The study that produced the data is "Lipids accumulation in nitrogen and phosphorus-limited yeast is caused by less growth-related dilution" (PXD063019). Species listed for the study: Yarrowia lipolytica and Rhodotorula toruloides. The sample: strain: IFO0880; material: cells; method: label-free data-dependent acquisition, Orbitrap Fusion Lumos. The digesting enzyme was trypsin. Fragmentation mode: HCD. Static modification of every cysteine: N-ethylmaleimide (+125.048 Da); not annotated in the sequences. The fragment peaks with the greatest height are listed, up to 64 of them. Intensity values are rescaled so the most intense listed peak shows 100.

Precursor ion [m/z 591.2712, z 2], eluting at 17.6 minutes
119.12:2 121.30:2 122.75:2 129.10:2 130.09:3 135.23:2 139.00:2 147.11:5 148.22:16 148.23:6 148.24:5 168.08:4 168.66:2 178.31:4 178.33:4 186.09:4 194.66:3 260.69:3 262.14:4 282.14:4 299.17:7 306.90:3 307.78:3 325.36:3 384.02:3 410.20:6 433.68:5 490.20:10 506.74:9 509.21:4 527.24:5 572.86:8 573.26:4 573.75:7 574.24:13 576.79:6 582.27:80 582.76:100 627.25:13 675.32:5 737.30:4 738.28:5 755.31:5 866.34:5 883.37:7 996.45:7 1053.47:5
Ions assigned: {"129.10": "y_1-H2O", "130.09": "y_1-NH3", "147.11": "y_1", "168.08": "b_2-H2O", "186.09": "b_2", "262.14": "y_2", "282.14": "b_3-NH3", "299.17": "b_3", "410.20": "b_4-NH3", "433.68": "y_6-NH3++", "490.20": "y_3", "509.21": "b_8-H2O++", "527.24": "y_8++", "582.27": "precursor-H2O++", "582.76": "precursor-NH3++", "627.25": "y_4", "675.32": "b_6-NH3", "737.30": "y_5-H2O", "738.28": "y_5-NH3", "755.31": "y_5", "866.34": "y_6-NH3", "883.37": "y_6", "996.45": "y_7", "1053.47": "y_8"}
Shortlist:
#1 QGLQQHCDK - 99%
Modifications: only the fixed ones; Bonds covered: 8 of 8; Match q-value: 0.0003; Precursor neutral mass: 1180.528 Da; Order not shown by the fragments: none